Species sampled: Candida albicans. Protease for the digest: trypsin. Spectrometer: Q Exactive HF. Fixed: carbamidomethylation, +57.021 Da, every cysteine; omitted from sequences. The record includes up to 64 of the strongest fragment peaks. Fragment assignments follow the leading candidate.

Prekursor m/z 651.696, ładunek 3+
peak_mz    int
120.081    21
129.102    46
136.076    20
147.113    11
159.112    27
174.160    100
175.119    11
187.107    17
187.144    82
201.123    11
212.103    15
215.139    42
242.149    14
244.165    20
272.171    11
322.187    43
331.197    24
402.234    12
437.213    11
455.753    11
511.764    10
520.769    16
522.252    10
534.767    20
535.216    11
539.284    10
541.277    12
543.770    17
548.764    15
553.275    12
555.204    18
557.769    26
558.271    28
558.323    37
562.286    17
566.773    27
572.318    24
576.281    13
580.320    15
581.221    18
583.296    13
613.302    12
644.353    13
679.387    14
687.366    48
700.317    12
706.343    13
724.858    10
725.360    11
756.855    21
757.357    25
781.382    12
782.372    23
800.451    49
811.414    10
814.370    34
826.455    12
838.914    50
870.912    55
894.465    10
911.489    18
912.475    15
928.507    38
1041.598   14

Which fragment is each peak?
147.113 = y1 +K | 244.165 = y2 +P | 331.197 = y3 +S | 402.234 = y4 +A | 558.323 = y6 +GV | 687.366 = y7 +E | 800.451 = y8 +I | 928.507 = y9 +Q | 1041.598 = y10 +I | 187.107 = b2 +SV | 912.475 = b9 | 129.102 = y1-H2O | 242.149 = y5-H2O^2 | 911.489 = y9-NH3 | 455.753 = y9-H2O^2 | 781.382 = b8-H2O | 782.372 = b8-NH3 | 894.465 = b9-H2O | 159.112 = a2

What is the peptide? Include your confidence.
SVTNPNVSLIQIEGVASPK [99%]

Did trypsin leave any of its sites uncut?
It has none.

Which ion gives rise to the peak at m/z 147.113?
The peak at m/z 147.113 belongs to y1, i.e. the last residue (K), charge 1+.

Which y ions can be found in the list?
y1, y2, y3, y4, y6, y7, y8, y9 and y10.